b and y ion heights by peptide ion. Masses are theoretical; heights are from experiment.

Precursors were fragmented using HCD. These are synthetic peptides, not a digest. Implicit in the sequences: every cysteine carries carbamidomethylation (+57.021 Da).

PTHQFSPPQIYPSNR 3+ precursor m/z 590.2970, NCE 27
175.119;1 [y1]  237.127;15 [y4^2+]  318.659;14 [y5^2+]  336.167;2 [b3]  349.666;6 [b6^2+]
376.194;4 [y3]  398.193;27 [b7^2+]  446.719;16 [b8^2+]  464.225;5 [b4]  473.247;100 [y4]
487.756;7 [y8^2+]  510.749;65 [b9^2+]  536.283;63 [y9^2+]  567.291;28 [b10^2+]  611.294;8 [b5]
636.310;72 [y5]  648.822;6 [b11^2+]  698.326;41 [b6]  749.394;51 [y6]  795.378;5 [b7]
877.453;13 [y7]  974.505;20 [y8]  1020.490;30 [b9]  1071.558;1 [y9]  1133.574;15 [b10]
1296.637;2 [b11]

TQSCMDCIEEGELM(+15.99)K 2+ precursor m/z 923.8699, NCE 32
147.113;10 [y1]  230.114;100 [b2]  294.148;23 [y2]  317.146;27 [b3]  407.232;27 [y3]
477.176;6 [b4]  536.275;7 [y4]  593.296;35 [y5]  608.217;2 [b5]  722.339;30 [y6]
723.244;6 [b6]  809.317;3 [y13^2+]  851.382;42 [y7]  964.466;16 [y8]  1124.496;19 [y9]
1239.523;31 [y10]  1370.564;19 [y11]  1530.594;10 [y12]  1553.592;21 [b13]  1617.626;14 [y13]

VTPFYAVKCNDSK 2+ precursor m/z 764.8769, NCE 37
147.113;19 [y1]  201.123;15 [b2]  234.145;33 [y2]  349.172;8 [y3]  445.245;100 [b4]
461.227;5 [y8^2+]  463.215;14 [y4]  542.758;8 [y9^2+]  623.245;40 [y5]  664.819;11 [y11^2+]
751.340;38 [y6]  850.409;27 [y7]  921.446;29 [y8]  1084.509;31 [y9]  1231.578;11 [y10]
1328.630;10 [y11]

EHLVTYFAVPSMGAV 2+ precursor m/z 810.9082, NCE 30
118.086;7 [y1]  189.123;10 [y2]  246.145;6 [y3]  267.109;10 [b2]  377.185;12 [y4]
380.193;22 [b3]  464.217;2 [y5]  479.261;17 [b4]  481.243;3 [b8^2+]  561.270;100 [y6]
580.309;9 [b5]  660.339;9 [y7]  743.372;15 [b6]  890.441;20 [b7]  961.478;52 [b8]
1060.546;56 [b9]

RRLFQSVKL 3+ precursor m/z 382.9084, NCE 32
132.102;43 [y1]  260.197;11 [y2]  287.185;8 [b4^2+]  351.214;29 [b5^2+]  394.730;100 [b6^2+]
444.264;21 [b7^2+]  508.312;47 [b8^2+]  573.362;8 [b4]

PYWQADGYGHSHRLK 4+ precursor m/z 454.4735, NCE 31
147.113;35 [y1]  260.197;8 [y2]  261.123;41 [b2]  352.190;12 [y9^3+]  389.228;19 [y6^2+]
417.738;48 [y7^2+]  447.203;21 [b3]  499.270;23 [y8^2+]  527.781;100 [y9^2+]  575.261;38 [b4]
585.294;68 [y10^2+]  620.813;41 [y11^2+]  640.389;22 [y5]  834.469;10 [y7]

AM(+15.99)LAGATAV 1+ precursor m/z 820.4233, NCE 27
189.123;2 [y2]  219.080;44 [b2]  290.171;8 [y3]  332.164;100 [b3]  361.208;2 [y4]
403.201;64 [b4]  418.230;6 [y5]  460.222;44 [b5]  489.267;17 [y6]  531.260;85 [b6]
602.351;21 [y7]  632.307;61 [b7]  703.344;38 [b8]  749.386;1 [y8]